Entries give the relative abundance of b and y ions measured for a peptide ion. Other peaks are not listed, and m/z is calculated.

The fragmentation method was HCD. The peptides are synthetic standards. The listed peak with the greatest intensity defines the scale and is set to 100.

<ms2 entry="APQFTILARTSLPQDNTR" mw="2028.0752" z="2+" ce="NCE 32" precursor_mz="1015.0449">
<peak_mz>175.119 276.167 297.156 390.210 444.224 545.272 658.356 686.371 730.348 771.440 793.436 843.432 866.971 930.464 979.526 1031.512 1187.613 1299.742 1639.880</peak_mz>
<height>29 7 8 100 8 7 4 5 25 4 7 8 5 10 6 13 4 24 74</height>
<label>"y1+" "y2+" "b3+" "y3+" "b4+" "b5+" "b6+" "y12++" "y6+" "b7+" "y14++" "y7+" "y15++" "y8+" "y17++" "y9+" "y10+" "b12+" "b15+"</label>
</ms2>

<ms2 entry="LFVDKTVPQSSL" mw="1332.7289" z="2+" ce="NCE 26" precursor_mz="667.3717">
<peak_mz>132.102 219.134 261.160 306.166 360.228 434.225 475.255 514.792 531.277 537.295 558.308 601.824 603.350 630.346 704.398 803.466 859.488 900.519 974.515 1028.578 1073.584 1115.609 1202.642 1220.652</peak_mz>
<height>4 18 40 10 5 2 4 6 100 2 5 2 6 6 9 55 4 2 19 17 46 10 2 4</height>
<label>"y1+" "y2+" "b2+" "y3+" "b3+" "y4+" "b4+" "b9++" "y5+" "y10++" "b10++" "b11++" "b5+" "y6+" "b6+" "b7+" "y8+" "b8+" "y9+" "b9+" "y10+" "b10+" "b11+" "y11+"</label>
</ms2>

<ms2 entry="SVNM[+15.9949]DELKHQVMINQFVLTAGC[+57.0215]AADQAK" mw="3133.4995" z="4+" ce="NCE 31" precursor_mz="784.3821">
<peak_mz>147.113 187.108 218.150 301.151 346.208 382.174 446.203 461.235 496.727 532.273 552.601 553.269 595.287 603.310 644.310 677.333 740.367 763.340 771.376 772.389 820.362 828.398 891.399 892.427 919.450 965.961 992.447 1015.495 1016.496 1072.037 1105.531</peak_mz>
<height>17 20 8 13 11 7 6 19 6 28 9 6 33 32 9 6 7 26 11 7 100 24 43 80 6 53 48 45 24 8 29</height>
<label>"y1+" "b2+" "y2+" "b3+" "y3+" "y7++" "y9++" "y4+" "y10++" "y5+" "b14+++" "y11++" "b15+++" "y6+" "b16+++" "b17+++" "y14++" "y7+" "b13++" "b20+++" "y8+" "b14++" "y9+" "b15++" "y17++" "b16++" "y10+" "b17++" "y27+++" "b18++" "y11+"</label>
</ms2>

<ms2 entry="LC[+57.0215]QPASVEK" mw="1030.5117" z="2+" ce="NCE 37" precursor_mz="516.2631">
<peak_mz>147.113 274.122 276.155 315.676 375.224 402.181 459.721 462.256 499.233 533.293 630.346 758.404 918.435</peak_mz>
<height>11 36 18 3 10 3 2 21 1 14 100 6 8</height>
<label>"y1+" "b2+" "y2+" "y6++" "y3+" "b3+" "y8++" "y4+" "b4+" "y5+" "y6+" "y7+" "y8+"</label>
</ms2>

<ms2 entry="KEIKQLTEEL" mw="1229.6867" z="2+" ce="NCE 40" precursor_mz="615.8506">
<peak_mz>132.102 258.145 261.145 314.195 370.737 371.229 390.187 421.261 485.782 491.235 499.324 550.303 627.382 740.466 841.514 860.472 970.557 973.556 1099.599</peak_mz>
<height>100 33 8 2 2 71 3 5 3 3 20 2 24 12 11 7 8 3 2</height>
<label>"y1+" "b2+" "y2+" "b5++" "b6++" "b3+" "y3+" "b7++" "b8++" "y4+" "b4+" "b9++" "b5+" "b6+" "b7+" "y7+" "b8+" "y8+" "b9+"</label>
</ms2>

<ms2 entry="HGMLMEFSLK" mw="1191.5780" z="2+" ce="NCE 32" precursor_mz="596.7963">
<peak_mz>147.113 195.088 260.197 326.128 347.229 350.151 423.685 439.212 467.202 494.297 570.253 623.340 699.295 754.380 846.364 867.464 933.396 998.505 1046.480 1055.526</peak_mz>
<height>98 100 52 41 44 9 4 35 10 34 38 14 67 21 35 23 47 34 15 81</height>
<label>"y1+" "b2+" "y2+" "b3+" "y3+" "b6++" "b7++" "b4+" "b8++" "y4+" "b5+" "y5+" "b6+" "y6+" "b7+" "y7+" "b8+" "y8+" "b9+" "y9+"</label>
</ms2>

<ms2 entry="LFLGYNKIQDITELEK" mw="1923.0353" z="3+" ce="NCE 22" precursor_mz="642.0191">
<peak_mz>147.113 261.160 374.244 418.737 431.265 488.253 539.308 594.329 596.822 608.843 619.330 665.864 732.414 747.396 775.907 832.449 847.441 905.983 949.551 975.499</peak_mz>
<height>1 34 5 1 1 1 2 1 1 1 4 4 1 7 49 100 4 8 2 2</height>
<label>"y1+" "b2+" "b3+" "b7++" "b4+" "y8++" "b9++" "b5+" "b10++" "y10++" "y5+" "y11++" "y6+" "y12++" "y13++" "y14++" "y7+" "y15++" "b8+" "y8+"</label>
</ms2>

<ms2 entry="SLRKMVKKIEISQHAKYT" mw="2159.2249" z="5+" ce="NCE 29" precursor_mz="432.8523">
<peak_mz>120.066 201.123 283.129 308.684 310.164 324.544 362.239 397.212 405.253 411.224 417.709 422.265 442.948 471.959 474.251 482.261 482.609 486.313 514.645 538.772 560.331 584.010 607.376 619.320 626.708 663.918 771.463 834.410</peak_mz>
<height>100 8 22 6 23 5 13 9 14 22 17 16 14 15 23 43 12 15 13 10 21 19 23 15 20 17 14 9</height>
<label>"y1+" "b2+" "y2+" "b5++" "y5++" "b8+++" "b9+++" "y10+++" "b10+++" "y3+" "y7++" "b7++" "b11+++" "b12+++" "y8++" "y4+" "y12+++" "b8++" "b13+++" "y9++" "b14+++" "b15+++" "b10++" "y5+" "b16+++" "b11++" "b13++" "y7+"</label>
</ms2>

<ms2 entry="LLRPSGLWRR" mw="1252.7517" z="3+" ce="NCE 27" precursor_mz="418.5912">
<peak_mz>175.119 227.175 259.153 315.695 344.206 383.277 436.248 514.299 517.299 540.327 570.841 624.383 737.467 923.546</peak_mz>
<height>96 14 10 7 9 21 100 17 13 68 16 48 28 10</height>
<label>"y1+" "b2+" "y3++" "y4++" "y5++" "b3+" "y7++" "y8++" "y3+" "b9++" "y9++" "b6+" "b7+" "b8+"</label>
</ms2>

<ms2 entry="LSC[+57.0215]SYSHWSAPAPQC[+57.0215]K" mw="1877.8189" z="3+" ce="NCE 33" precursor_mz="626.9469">
<peak_mz>147.113 201.123 266.631 307.143 350.676 361.154 386.195 418.174 435.202 448.186 511.213 532.255 554.729 591.280 603.292 634.796 700.345 716.327 759.843 771.382 835.340 839.859 858.414 883.375 1021.420 1044.493 1108.452 1179.489 1181.552 1268.584 1347.579 1431.647 1518.679</peak_mz>
<height>8 23 5 37 18 1 1 6 4 1 1 100 1 10 12 7 64 6 17 16 3 23 26 36 2 16 2 3 5 3 1 1 1</height>
<label>"y1+" "b2+" "y4++" "y2+" "y6++" "b3+" "y7++" "b7++" "y3+" "b4+" "b8++" "y4+" "b9++" "y10++" "y5+" "y11++" "y6+" "y12++" "y13++" "y7+" "b7+" "y14++" "y8+" "y15++" "b8+" "y9+" "b9+" "b10+" "y10+" "y11+" "b12+" "y12+" "y13+"</label>
</ms2>

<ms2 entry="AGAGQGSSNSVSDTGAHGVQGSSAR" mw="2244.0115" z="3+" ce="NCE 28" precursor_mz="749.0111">
<peak_mz>129.066 175.119 200.103 246.156 257.124 333.188 385.183 420.220 442.204 449.728 477.242 485.247 513.757 529.237 564.281 605.300 616.269 621.795 665.311 704.369 714.845 730.311 758.361 761.390 815.382 858.898 884.896 898.449 902.414 916.412 930.925 969.486 994.954 1023.465 1026.508 1035.957 1118.471 1127.555 1242.582 1329.614</peak_mz>
<height>12 11 5 3 17 2 12 3 3 24 16 3 9 11 52 22 6 16 100 6 38 3 13 45 94 95 3 21 14 8 51 4 4 8 14 5 4 15 5 18</height>
<label>"b2+" "y1+" "b3+" "y2+" "b4+" "y3+" "b5+" "y4+" "b6+" "y9++" "y5+" "y10++" "y11++" "b7+" "y12++" "y6+" "b8+" "y13++" "y14++" "y7+" "y15++" "b9+" "y16++" "y8+" "y17++" "y18++" "b20++" "y9+" "y19++" "b11+" "y20++" "y10+" "y21++" "y22++" "y11+" "b24++" "b13+" "y12+" "y13+" "y14+"</label>
</ms2>

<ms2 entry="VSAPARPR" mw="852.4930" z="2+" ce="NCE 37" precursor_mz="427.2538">
<peak_mz>175.119 187.108 250.159 258.145 272.172 298.685 334.204 355.198 377.720 428.273 499.310 582.336 596.363 667.400 679.389 754.432</peak_mz>
<height>20 33 2 2 27 100 46 1 63 3 9 4 61 19 5 45</height>
<label>"y1+" "b2+" "y4++" "b3+" "y2+" "y5++" "y6++" "b4+" "y7++" "y3+" "y4+" "b6+" "y5+" "y6+" "b7+" "y7+"</label>
</ms2>